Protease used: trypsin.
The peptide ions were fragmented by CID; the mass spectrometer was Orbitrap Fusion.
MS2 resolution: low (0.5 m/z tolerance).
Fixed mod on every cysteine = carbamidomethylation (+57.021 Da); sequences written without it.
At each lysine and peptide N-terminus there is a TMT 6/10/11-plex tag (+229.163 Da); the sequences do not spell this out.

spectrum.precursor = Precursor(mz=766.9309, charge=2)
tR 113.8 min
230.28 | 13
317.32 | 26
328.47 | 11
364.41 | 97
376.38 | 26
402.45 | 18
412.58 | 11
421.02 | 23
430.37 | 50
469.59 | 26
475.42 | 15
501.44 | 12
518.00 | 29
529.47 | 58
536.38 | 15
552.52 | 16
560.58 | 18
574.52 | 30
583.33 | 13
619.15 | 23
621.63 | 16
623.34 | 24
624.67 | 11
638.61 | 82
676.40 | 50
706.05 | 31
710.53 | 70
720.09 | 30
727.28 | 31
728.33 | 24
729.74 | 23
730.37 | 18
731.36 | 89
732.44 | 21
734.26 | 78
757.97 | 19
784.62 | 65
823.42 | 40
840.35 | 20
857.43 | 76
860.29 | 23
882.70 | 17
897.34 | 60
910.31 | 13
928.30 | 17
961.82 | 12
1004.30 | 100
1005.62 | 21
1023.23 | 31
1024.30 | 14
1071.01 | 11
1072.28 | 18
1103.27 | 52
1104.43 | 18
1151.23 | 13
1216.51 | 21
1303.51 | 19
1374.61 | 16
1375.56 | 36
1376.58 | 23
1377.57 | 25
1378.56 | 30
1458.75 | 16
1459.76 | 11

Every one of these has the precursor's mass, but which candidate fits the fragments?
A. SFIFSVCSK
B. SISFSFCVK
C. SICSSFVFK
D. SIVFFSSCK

D, namely SIVFFSSCK. How many b and y ions match? 6 for A, 7 for B, 6 for C and 15 for D.

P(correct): 99%
Peak labels: 376.38 y1, 536.38 y2, 623.34 y3, 710.53 y4, 857.43 y5, 1004.30 y6, 1103.27 y7, 552.52 y7++, 1216.51 y8, 317.32 b1, 430.37 b2, 529.47 b3, 676.40 b4, 823.42 b5, 840.35 y5-NH3, 402.45 a2, 501.44 a3, 757.97 p-H2O++, 1104.43 y7 isotope